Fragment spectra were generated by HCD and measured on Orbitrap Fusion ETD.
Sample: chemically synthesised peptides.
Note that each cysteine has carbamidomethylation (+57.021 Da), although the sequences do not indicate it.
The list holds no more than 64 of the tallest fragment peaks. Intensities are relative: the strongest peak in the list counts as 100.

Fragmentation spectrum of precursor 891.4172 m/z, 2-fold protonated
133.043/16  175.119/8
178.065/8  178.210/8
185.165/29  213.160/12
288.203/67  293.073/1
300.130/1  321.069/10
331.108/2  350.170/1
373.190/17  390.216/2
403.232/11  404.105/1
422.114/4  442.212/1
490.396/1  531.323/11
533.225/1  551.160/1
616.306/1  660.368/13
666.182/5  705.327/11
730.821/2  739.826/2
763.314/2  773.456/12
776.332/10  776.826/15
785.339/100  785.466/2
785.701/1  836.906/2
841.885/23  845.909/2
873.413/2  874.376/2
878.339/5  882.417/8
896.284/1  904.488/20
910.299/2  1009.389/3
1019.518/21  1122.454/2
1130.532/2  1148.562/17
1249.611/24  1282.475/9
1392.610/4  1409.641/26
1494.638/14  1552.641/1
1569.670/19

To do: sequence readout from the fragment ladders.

Neutral mass 1780.820 Da (precursor m/z 891.4172, 2+).

y ions: C-terminus first, starting mass water plus a proton (19.018):
y1 175.119: +156.101 = R
y2 288.203: +113.084 = L/I
y3 403.232: +115.029 = D
y4 531.323: +128.091 = K
y5 660.368: +129.045 = E
y6 773.456: +113.088 = L/I
y7 904.488: +131.032 = M
y8 1019.518: +115.030 = D
y9 1148.562: +129.044 = E
y10 1249.611: +101.049 = T
y11 1409.641: +160.030 = C(+57.02)
y12 1569.670: +160.029 = C(+57.02)
The gap from the last y ion to the whole peptide (MH+) is 212.16, which corresponds to a mass that would fit L/I + V

b series read N-terminus first; origin at a proton (1.007):
b2 213.160: +212.153 = a mass that would fit L/I + V
b3 373.190: +160.030 = C(+57.02)
b4 533.225: +160.035 = C(+57.02)
b6 763.314: +230.089 = a mass that would fit E + T, or M + V
b7 878.339: +115.025 = D
b8 1009.389: +131.050 = M
b9 1122.454: +113.065 = L/I
b 1494.638: +372.184 = unidentified residues
From the last b ion up to MH+ less water: 269.18 = a mass that would fit L/I + R

These singly charged ions give only part of the sequence: [212.153]CCTEDMLEKDLR. L stands for leucine or isoleucine, which have the same mass.

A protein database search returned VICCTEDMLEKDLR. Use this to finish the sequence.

- VI: calculated 212.152, observed 212.153
The peptide's calculated mass is 1780.816 Da.

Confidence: 0.99
Peak identities:
imm(C(cam)) 133.043
y1 175.119
a2 185.165
b2 213.160
y2 288.203
int. CC-CO 293.073
int. CC 321.069
b3 373.190
y3 403.232
int. CCT-H2O 404.105
int. CCT 422.114
y4 531.323
b4 533.225
int. CCTE 551.160
y10-H2O^2+ 616.306
y5 660.368
y11^2+ 705.327
b6 763.314
y6 773.456
y12-H2O^2+ 776.332
y12-NH3^2+ 776.826
y12^2+ 785.339
y13^2+ 841.885
b7 878.339
p-H2O^2+ 882.417
y7 904.488
b8 1009.389
y8 1019.518
b9 1122.454
y9 1148.562
y10 1249.611
y11-NH3 1392.610
y11 1409.641
b12 1494.638
y12-NH3 1552.641
y12 1569.670